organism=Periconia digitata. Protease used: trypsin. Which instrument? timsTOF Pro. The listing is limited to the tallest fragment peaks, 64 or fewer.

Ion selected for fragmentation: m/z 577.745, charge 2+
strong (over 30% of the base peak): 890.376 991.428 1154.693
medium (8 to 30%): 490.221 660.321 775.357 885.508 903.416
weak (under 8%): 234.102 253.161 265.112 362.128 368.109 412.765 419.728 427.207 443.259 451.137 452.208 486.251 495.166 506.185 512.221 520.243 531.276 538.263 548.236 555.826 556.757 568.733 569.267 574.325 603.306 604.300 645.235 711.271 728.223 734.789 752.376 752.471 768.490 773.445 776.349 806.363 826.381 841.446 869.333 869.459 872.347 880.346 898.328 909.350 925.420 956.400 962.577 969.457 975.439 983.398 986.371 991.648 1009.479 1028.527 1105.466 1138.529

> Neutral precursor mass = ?
It is 1153.475 Da, since (m/z − 1.00728) × 2 gives that value.

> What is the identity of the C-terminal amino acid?
It is arginine (R).

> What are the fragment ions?
490.221 → y4
603.306 → y5 +L
660.321 → y6 +G
775.357 → y7 +D
890.376 → y8 +D
991.428 → y9 +T
265.112 → b2 +YT
495.166 → b4 +DD
909.350 → b8
362.128 → b3-H2O
568.733 → prec-H2O²⁺

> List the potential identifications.
YTDDGLEDAR
Reliability: confident, 99%

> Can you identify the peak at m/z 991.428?
The ion y9 gives the peak at m/z 991.428; it corresponds to the last 9 residues (TDDGLEDAR), charge 1+.

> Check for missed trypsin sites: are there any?
Zero missed sites.

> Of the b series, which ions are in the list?
b2, b4 and b8.